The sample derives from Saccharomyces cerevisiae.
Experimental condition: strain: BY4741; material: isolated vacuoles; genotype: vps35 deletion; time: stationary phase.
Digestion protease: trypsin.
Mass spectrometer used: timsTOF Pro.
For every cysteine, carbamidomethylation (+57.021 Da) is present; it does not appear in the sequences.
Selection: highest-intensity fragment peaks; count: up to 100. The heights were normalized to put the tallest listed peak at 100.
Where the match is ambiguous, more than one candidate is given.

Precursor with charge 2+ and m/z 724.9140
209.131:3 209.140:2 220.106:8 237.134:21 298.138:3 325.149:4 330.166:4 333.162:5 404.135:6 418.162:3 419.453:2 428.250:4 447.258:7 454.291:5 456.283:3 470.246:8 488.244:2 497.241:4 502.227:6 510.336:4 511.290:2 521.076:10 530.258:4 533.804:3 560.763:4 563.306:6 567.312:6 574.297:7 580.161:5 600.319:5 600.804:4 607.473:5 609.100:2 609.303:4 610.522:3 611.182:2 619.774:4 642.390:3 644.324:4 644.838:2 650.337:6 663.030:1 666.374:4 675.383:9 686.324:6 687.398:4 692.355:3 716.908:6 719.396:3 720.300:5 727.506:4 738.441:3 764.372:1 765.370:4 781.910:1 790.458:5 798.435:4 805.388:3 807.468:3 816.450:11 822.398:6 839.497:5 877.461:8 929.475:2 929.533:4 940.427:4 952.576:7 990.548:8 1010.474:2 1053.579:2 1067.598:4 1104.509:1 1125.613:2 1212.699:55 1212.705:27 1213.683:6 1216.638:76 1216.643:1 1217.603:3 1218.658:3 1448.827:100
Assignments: 510.34 [y4]; 738.44 [y6 +VE]; 839.50 [y7 +T]; 952.58 [y8 +I]; 1212.70 [y10 +PY]; 675.38 [y11^2 +H]; 237.13 [b2 +VH]; 470.25 [b8^2]; 666.37 [y11-H2O^2]; 209.14 [a2]; 1448.83 [p]
First choice: VHPYITVELLHK (prob. 99%)
Modified residues: none
Molecular formula: C69H109N17O17
Precursor error: -3.6 ppm
Backbone bonds with an ion: 6 of 11
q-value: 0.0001
Source protein: Protein SOP4 (SOP4, P39543)
Location: 148-159
Taxon: Saccharomyces cerevisiae
Residues whose order the peaks leave open: P3-Y4, V7-E8, L9-K12